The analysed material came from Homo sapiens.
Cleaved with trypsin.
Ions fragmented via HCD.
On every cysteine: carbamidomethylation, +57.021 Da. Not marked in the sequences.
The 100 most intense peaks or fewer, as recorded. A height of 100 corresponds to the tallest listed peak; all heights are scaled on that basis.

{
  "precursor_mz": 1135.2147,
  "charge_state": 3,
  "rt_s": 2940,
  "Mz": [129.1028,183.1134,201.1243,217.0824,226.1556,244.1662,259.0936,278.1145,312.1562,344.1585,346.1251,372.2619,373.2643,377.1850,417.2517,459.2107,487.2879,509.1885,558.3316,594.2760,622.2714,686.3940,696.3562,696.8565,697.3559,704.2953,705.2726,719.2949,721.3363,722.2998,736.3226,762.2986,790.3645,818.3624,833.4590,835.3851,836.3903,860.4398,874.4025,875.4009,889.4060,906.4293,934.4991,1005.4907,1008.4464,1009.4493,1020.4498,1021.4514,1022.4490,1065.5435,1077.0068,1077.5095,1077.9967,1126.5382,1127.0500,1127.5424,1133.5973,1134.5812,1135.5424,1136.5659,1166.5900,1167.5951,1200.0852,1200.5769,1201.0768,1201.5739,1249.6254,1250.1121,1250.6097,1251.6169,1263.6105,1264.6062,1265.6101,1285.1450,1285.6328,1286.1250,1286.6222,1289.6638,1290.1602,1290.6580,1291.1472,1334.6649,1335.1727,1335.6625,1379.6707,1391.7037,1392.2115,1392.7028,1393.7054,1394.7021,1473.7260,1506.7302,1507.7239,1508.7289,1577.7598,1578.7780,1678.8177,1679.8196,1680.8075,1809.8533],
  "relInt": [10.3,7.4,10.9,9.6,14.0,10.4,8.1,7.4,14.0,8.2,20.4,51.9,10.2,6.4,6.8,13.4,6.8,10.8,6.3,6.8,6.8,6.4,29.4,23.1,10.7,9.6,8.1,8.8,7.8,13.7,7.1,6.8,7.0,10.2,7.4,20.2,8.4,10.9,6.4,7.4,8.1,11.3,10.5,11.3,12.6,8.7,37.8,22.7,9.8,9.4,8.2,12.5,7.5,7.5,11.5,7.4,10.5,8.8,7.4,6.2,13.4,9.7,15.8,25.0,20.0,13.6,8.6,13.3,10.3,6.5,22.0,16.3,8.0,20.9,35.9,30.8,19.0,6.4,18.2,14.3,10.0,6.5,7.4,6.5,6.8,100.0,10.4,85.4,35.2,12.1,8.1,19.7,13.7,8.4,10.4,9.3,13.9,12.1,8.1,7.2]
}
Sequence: ISEEYNVAVFVTNQMTADPGATMTFQADPKK
Confidence: 0.99
Mods: none
Formula: C149H231N37O50S2
Matched intensity: 64%
Source protein: Meiotic recombination protein DMC1/LIM15 homolog (DMC1, Q14565)
Species: Homo sapiens
Residues the ladder does not order: I1-S2, T12-Q14, P19-A21, P29-K31
Marked peaks: 129.1028 (y1-H2O); 183.1134 (b2-H2O); 201.1243 (b2); 217.0824 (int SE); 226.1556 (int PK); 259.0936 (int EE); 278.1145 (int YN); 312.1562 (b3-H2O); 344.1585 (int TNQ); 346.1251 (int SEE); 372.2619 (y3); 373.2643 (y3+i); 377.1850 (int YNV); 417.2517 (int VAVF); 459.2107 (b4); 487.2879 (y4); 509.1885 (int SEEY); 558.3316 (y5); 594.2760 (a5); 622.2714 (b5); 686.3940 (y6); 696.3562 (y13^2); 696.8565 (y13^2+i); 697.3559 (y13^2+2i); 719.2949 (b6-NH3); 736.3226 (b6); 818.3624 (b7-NH3); 833.4590 (y7); 835.3851 (b7); 836.3903 (b7+i); 889.4060 (b8-NH3); 906.4293 (b8); 934.4991 (y8); 1005.4907 (b9); 1065.5435 (y9); 1077.0068 (y20^2); 1077.5095 (y20^2+i); 1126.5382 (y21^2); 1166.5900 (y10); 1167.5951 (y10+i); 1200.0852 (y22^2); 1200.5769 (y22^2+i); 1201.0768 (y22^2+2i); 1201.5739 (y22^2+3i); 1249.6254 (y23^2); 1285.1450 (y24^2); 1334.6649 (y25^2); 1335.1727 (y25^2+i); 1391.7037 (y13); 1392.7028 (y13+i); 1393.7054 (y13+2i); 1394.7021 (y13+3i); 1506.7302 (y14); 1507.7239 (y14+i); 1508.7289 (y14+2i); 1577.7598 (y15); 1678.8177 (y16); 1679.8196 (y16+i); 1809.8533 (y17)